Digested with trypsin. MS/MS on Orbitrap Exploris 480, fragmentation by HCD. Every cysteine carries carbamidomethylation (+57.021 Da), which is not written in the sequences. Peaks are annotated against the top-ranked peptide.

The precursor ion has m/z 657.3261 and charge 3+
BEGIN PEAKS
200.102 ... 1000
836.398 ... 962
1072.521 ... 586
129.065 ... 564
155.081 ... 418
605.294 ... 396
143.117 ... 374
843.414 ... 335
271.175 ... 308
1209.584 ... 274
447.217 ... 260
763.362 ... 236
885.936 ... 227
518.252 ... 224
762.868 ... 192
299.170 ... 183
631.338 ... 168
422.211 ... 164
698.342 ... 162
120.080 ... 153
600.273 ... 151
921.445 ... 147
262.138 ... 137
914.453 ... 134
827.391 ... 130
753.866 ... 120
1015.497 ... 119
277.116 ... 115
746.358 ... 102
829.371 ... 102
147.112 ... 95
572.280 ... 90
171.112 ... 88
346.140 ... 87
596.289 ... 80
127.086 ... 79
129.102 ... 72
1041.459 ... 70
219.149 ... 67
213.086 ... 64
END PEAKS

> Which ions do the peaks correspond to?
200.102: b3, 836.398: y16++, 1072.521: y11, 129.065: b2, 605.294: y12++, 143.117: internal AV-CO, 843.414: y8, 271.175: a4, 1209.584: y12, 447.217: y4, 763.362: y15++ 13C, 885.936: y17++, 518.252: y5, 762.868: y15++, 299.170: b4, 631.338: y6, 422.211: y8++, 698.342: y14++, 120.080: Imm-F, 921.445: y18++, 262.138: y2, 914.453: y9, 827.391: y16-H2O++, 753.866: y15-H2O++, 1015.497: y10, 277.116: internal FE, 746.358: y7, 147.112: y1, 171.112: internal AV, 596.289: y12-H2O++, 129.102: y1-H2O, 213.086: internal PD

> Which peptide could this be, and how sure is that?
GAAVFESVHGTAPDIAGQDK (prob. 99%)